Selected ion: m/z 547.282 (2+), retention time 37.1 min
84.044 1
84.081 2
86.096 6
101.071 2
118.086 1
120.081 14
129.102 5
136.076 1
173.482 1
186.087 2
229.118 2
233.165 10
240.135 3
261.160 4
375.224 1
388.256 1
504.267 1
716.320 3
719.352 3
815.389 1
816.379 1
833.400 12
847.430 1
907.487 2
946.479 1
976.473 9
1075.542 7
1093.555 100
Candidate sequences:
* FLNSQEKEV (prob. 99%)
Mods: none | Chemical formula: C48H76N12O17 | Theoretical neutral mass: 1092.5451 Da | Explained intensity: 87% | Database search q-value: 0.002 | Precursor neutral mass: 1092.549 Da
Annotated peaks:
84.04,immonium E-H2O
84.08,immonium K-NH3
86.10,immonium L/I
101.07,immonium Q
118.09,y1
120.08,immonium F
229.12,y2-H2O
233.17,a2
261.16,b2
375.22,y3
504.27,y4
719.35,y6
815.39,y7-H2O
816.38,y7-NH3
833.40,y7
847.43,b7
946.48,y8
976.47,b8
1093.56,parent

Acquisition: Organism(s): Homo sapiens. Experimental condition: run type: fraction series; strain: SK-N-MC expressing HLA-A*02:01; material: cells; health: Ewing sarcoma; treatment: untreated; extract: HLA class I peptides (bb7.2 immunoprecipitation); fraction: 3. The samples were not digested with a protease. MS/MS acquired on Orbitrap Fusion.